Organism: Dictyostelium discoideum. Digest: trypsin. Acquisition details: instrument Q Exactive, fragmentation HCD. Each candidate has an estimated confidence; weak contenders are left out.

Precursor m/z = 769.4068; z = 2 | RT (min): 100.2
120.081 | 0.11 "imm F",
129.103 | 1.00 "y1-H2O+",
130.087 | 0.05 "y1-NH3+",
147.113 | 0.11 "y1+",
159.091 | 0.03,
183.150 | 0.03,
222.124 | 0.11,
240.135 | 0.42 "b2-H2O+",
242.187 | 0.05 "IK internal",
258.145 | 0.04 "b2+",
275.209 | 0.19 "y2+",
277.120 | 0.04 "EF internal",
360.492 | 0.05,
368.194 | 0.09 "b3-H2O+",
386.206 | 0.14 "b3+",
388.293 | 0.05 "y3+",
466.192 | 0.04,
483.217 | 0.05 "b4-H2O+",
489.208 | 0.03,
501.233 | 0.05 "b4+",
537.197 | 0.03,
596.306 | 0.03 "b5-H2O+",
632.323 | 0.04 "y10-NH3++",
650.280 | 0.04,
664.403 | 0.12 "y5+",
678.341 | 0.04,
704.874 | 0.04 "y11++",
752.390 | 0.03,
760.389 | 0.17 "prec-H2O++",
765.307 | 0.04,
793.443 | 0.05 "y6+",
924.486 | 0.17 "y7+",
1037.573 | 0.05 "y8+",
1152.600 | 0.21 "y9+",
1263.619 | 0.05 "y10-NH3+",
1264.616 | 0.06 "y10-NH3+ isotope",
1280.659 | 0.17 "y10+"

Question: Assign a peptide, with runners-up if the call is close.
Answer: EKQDLMEFEIKK
Confidence: near certain

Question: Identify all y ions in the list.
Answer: y1, y2, y3, y5, y6, y7, y8, y9, y10 and y11.